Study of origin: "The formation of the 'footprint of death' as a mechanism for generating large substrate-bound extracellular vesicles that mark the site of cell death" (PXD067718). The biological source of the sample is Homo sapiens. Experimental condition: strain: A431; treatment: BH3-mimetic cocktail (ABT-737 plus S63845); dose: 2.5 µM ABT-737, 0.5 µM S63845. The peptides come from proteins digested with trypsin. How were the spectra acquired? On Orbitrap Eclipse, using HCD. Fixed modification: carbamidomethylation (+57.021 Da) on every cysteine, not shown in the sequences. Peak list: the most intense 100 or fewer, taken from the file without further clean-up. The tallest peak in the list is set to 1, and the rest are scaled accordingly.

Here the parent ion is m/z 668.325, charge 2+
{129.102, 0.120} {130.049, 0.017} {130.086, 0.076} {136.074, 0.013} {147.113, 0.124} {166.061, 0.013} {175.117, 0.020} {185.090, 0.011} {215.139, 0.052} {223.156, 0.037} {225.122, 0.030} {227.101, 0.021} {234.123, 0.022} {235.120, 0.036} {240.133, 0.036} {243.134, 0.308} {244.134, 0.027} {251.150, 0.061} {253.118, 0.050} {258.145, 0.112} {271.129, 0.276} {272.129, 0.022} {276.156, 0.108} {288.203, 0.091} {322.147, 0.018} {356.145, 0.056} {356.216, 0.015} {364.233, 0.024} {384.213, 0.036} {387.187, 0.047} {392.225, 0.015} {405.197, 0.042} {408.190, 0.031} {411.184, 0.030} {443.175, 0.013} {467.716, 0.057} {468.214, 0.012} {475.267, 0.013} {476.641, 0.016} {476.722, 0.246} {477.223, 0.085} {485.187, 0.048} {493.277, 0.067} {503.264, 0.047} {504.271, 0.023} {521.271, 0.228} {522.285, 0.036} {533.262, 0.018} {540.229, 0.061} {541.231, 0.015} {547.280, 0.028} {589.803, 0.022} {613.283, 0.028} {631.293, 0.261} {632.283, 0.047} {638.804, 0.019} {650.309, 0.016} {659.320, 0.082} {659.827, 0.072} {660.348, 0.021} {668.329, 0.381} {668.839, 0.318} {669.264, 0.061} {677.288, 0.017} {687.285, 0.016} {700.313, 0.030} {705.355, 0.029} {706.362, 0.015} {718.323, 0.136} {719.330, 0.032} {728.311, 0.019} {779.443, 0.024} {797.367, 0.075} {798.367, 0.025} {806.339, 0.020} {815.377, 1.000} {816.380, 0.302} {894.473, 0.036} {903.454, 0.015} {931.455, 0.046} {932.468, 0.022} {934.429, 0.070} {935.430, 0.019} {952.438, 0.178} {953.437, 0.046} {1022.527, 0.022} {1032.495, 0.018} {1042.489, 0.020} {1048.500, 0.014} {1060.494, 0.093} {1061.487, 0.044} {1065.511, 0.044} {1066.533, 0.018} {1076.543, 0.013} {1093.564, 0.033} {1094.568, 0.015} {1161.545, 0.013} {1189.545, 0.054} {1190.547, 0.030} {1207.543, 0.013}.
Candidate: [+42.0106]-DLLHPSPEEEK
Chance of being right: 85%
Alternatives: none close
PTMs: acetylation on the N-terminus
Monoisotopic mass: 1334.6354 Da
Matched intensity: 82%
Protein: Small ribosomal subunit protein eS27 (RPS27, P42677)
Protein positions: 6-16
Organism: Homo sapiens
Neutral mass: 1334.635 Da
Residues whose order the peaks leave open: P7-E8
Ion assignments: y1-H2O 129.102, a1 130.049, y1-NH3 130.086, y1 147.113, int PS 185.090, int LH-CO 223.156, int PE 227.101, int HP 235.120, a2 243.134, int LH 251.150, b2-H2O 253.118, y2-H2O 258.145, b2 271.129, b2 iso1 272.129, y2 276.156, int PEE 356.145, a3 356.216, int LLH 364.233, b3 384.213, y3-H2O 387.187, y3 405.197, y7++ 408.190, int PSPE 411.184, int SPEE 443.175, y8-H2O++ 467.716, y8-H2O++ iso1 468.214, y8++ 476.722, y8++ iso1 477.223, int PEEE 485.187, a4 493.277, b4-H2O 503.264, b4-H2O iso1 504.271, b4 521.271, y9++ 533.262, int PSPEE 540.229, int PSPEE iso1 541.231, y10++ 589.803, y5-H2O 613.283, y5 631.293, precursor-H2O++ 659.320, precursor-H2O++ iso1 659.827, precursor++ 668.329, y6-H2O 700.313, b6 705.355, b6 iso1 706.362, y6 718.323, y6 iso1 719.330, y7-H2O 797.367, y7-H2O iso1 798.367, y7 815.377, y7 iso1 816.380, a8 903.454, b8 931.455, y8-H2O 934.429, y8-H2O iso1 935.430, y8 952.438, y8 iso1 953.437, a9 1032.495, b9-H2O 1042.489, y9-NH3 1048.500, b9 1060.494, y9 1065.511, a10 1161.545, b10 1189.545, b10 iso1 1190.547